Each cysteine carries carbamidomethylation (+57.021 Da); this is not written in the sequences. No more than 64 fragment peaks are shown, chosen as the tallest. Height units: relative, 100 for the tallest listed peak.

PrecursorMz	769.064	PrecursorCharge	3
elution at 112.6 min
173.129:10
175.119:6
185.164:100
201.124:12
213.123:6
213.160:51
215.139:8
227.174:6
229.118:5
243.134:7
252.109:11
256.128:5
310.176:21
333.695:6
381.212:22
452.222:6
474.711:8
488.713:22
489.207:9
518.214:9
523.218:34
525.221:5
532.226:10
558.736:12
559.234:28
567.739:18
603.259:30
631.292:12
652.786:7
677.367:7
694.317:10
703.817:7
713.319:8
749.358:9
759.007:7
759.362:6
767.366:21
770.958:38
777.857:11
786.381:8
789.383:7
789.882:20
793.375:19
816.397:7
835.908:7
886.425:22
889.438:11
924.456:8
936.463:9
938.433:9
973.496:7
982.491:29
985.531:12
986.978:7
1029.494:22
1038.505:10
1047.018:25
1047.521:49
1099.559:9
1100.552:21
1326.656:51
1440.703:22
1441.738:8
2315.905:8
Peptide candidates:
  VLESVTVHNPEN[Deamidated]QSYLIAYK (95%)
Mods: deamidation on N12; Chemical formula: C104H161N25O34; Explained intensity: 44%; Backbone bonds with an ion: 10 of 19; Protein: Wings apart-like protein homolog (WAPL, Q7Z5K2); Organism: Homo sapiens; Measured neutral mass: 2304.170 Da; Stretches of unproven order: V1-L2, S4-V5, T6-V7, P10-E11, Q13-I17, Y19-K20
Assigned peaks:
173.129:10 = ?
175.119:6 = ?
185.164:100 = a(2)
201.124:12 = ?
213.123:6 = ?
213.160:51 = b(2)
215.139:8 = ?
227.174:6 = ?
229.118:5 = ?
243.134:7 = ?
252.109:11 = ?
256.128:5 = ?
310.176:21 = y(2)
333.695:6 = ?
381.212:22 = y(3)
452.222:6 = TVHN internal
474.711:8 = ?
488.713:22 = ?
489.207:9 = ?
518.214:9 = ?
523.218:34 = ?
525.221:5 = ?
532.226:10 = ?
558.736:12 = ?
559.234:28 = ?
567.739:18 = ?
603.259:30 = ?
631.292:12 = ?
652.786:7 = ?
677.367:7 = ?
694.317:10 = ?
703.817:7 = ?
713.319:8 = ?
749.358:9 = ?
759.007:7 = ?
759.362:6 = b(14)-H2O++
767.366:21 = ?
770.958:38 = ?
777.857:11 = ?
786.381:8 = ?
789.383:7 = y(13)++
789.882:20 = ?
793.375:19 = ?
816.397:7 = ?
835.908:7 = ?
886.425:22 = ?
889.438:11 = y(15)++
924.456:8 = ?
936.463:9 = ?
938.433:9 = ?
973.496:7 = y(17)-H2O++
982.491:29 = y(17)++
985.531:12 = y(8)
986.978:7 = ?
1029.494:22 = ?
1038.505:10 = y(18)-NH3++
1047.018:25 = y(18)++
1047.521:49 = y(18)++ iso1
1099.559:9 = ?
1100.552:21 = y(9)
1326.656:51 = y(11)
1440.703:22 = y(12)
1441.738:8 = ?
2315.905:8 = ?

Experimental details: Organism of origin: Homo sapiens. Conditions of this sample: strain: LoVo. enzyme=trypsin. Note that fragmentation was by HCD.